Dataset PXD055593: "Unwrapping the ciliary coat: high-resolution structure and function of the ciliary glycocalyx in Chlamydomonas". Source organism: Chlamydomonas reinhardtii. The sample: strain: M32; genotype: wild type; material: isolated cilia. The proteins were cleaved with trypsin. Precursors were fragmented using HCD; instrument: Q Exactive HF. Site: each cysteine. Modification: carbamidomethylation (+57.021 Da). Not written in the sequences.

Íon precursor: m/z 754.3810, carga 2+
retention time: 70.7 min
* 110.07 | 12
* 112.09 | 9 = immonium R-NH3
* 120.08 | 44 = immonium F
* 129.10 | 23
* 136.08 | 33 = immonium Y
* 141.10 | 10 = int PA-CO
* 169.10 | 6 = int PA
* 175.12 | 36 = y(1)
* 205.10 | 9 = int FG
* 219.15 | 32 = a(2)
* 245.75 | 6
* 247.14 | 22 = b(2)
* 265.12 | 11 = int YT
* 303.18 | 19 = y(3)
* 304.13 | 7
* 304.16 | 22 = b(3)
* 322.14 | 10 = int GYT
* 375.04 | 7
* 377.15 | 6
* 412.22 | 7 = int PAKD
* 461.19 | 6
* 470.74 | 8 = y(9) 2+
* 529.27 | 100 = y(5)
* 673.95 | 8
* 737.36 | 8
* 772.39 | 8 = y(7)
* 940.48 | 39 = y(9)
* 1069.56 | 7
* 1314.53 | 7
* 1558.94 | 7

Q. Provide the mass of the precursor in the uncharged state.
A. 1506.747 Da [(m/z − 1.00728) × 2].

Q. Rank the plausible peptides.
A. VFGYTPAKDPEGAR 99%

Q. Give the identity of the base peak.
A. Peak at m/z 529.27, assigned y(5): the last 5 residues (PEGAR), charge 1+.

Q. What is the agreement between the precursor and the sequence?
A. The error is +0.5 ppm, given a calculated m/z of 754.3806.

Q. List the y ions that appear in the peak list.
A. y1, y3, y5, y7 and y9.

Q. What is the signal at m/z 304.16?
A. m/z 304.16: b(3), the first 3 residues (VFG), charge 1+.